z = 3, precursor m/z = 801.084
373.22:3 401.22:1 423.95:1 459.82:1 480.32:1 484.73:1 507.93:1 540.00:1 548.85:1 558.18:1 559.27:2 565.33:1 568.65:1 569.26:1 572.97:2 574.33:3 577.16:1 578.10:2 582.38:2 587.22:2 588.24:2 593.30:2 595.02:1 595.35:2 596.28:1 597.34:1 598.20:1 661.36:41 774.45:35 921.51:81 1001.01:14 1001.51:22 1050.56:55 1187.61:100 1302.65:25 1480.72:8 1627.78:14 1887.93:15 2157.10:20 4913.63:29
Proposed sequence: FPGVLLFTSHDHEFISTIANR - confident, 99%
Modifications: none
Formula: C111H165N29O31
Theoretical neutral mass: 2400.2226 Da
Share of listed intensity explained: 87%
Protein match: ABC-type transport system, ATP-binding protein (CD630_20680, Q188D7)
Position in protein: 484-504
Organism: Clostridioides difficile
Peak annotations: a(4)+ = 373.22; b(4)+ = 401.22; PGVLL internal = 480.32; y(5)+ = 574.33; y(6)+ = 661.36; b(7)+ = 774.45; y(8)+ = 921.51; y(17)++ = 1001.01; y(17)++ isotope = 1001.51; y(9)+ = 1050.56; y(10)+ = 1187.61; y(11)+ = 1302.65; b(13)+ = 1480.72; b(14)+ = 1627.78; y(16)+ = 1887.93; y(19)+ = 2157.10

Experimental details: Origin (species): Clostridioides difficile 630. Bead-beating lysis, reduction/alkylation, Lys-C/trypsin digestion, C18 desalting, ZIC-HILIC fractionation into 10 fractions; nanoLC C18 (120 min gradient) on Apex Ultra 7 T FT-ICR, data-dependent MS/MS; 15N metabolic labelling of vegetative cells. Sample details: strain: 630; method: 15N metabolic labelling; ZIC-HILIC fractionation; nanoLC FT-ICR MS/MS. Enzyme used for proteolysis: trypsin.